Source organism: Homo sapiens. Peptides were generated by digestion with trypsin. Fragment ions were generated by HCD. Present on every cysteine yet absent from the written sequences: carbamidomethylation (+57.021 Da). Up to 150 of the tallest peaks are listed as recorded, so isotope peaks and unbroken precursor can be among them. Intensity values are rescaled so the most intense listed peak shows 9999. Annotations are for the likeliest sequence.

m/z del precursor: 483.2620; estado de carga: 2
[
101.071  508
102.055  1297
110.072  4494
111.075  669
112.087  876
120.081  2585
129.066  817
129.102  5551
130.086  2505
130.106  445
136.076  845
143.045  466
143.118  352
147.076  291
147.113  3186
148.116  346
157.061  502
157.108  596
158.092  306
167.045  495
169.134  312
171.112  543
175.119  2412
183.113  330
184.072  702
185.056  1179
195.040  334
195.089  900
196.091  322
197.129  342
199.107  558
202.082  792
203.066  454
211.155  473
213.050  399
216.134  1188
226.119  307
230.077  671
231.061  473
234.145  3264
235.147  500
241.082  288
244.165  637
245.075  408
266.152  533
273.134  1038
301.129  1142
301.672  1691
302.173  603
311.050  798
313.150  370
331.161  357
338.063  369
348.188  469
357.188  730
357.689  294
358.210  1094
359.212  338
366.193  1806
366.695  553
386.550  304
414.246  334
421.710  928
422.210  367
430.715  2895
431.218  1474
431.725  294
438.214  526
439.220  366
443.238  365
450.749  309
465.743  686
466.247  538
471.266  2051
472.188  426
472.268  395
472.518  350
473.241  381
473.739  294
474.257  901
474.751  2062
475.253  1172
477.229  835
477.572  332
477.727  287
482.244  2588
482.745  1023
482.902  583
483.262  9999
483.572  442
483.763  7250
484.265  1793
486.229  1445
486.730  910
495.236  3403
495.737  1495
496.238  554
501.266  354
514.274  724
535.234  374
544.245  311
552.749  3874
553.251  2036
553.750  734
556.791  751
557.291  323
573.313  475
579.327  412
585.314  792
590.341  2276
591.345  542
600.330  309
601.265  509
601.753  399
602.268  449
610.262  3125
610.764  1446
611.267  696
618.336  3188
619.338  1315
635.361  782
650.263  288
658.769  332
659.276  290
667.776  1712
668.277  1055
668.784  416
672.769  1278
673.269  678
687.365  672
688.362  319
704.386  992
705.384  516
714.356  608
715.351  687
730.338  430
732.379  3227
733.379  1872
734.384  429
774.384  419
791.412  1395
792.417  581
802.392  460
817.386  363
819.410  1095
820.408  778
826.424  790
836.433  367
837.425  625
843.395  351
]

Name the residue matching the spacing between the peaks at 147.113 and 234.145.
Gap 87.032: serine (S), residue mass 87.032.

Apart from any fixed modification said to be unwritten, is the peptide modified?
No, nothing to report.

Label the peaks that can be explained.
112.087,R-NH3 immonium
120.081,F immonium
129.102,y1-H2O+
130.086,y1-NH3+
130.106,y1-H2O+ M+1
147.113,y1+
148.116,y1+ M+1
216.134,y2-H2O+
234.145,y2+
235.147,y2+ M+1
331.161,y3-NH3+
348.188,y3+
414.246,b4+
471.266,b5+
472.268,b5+ M+1
474.257,precursor-H2O++
474.751,precursor-NH3++
475.253,precursor-NH3++ M+1
483.262,precursor++
483.763,precursor++ M+1
484.265,precursor++ M+2
590.341,a6+
591.345,a6+ M+1
600.330,b6-H2O+
618.336,b6+
619.338,b6+ M+1
704.386,a7+
705.384,a7+ M+1
715.351,b7-NH3+
732.379,b7+
733.379,b7+ M+1
734.384,b7+ M+2
791.412,a8+
792.417,a8+ M+1
819.410,b8+
820.408,b8+ M+1

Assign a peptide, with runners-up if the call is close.
RVTGGFNSK, almost certain, 99%

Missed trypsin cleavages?
1, namely after R1.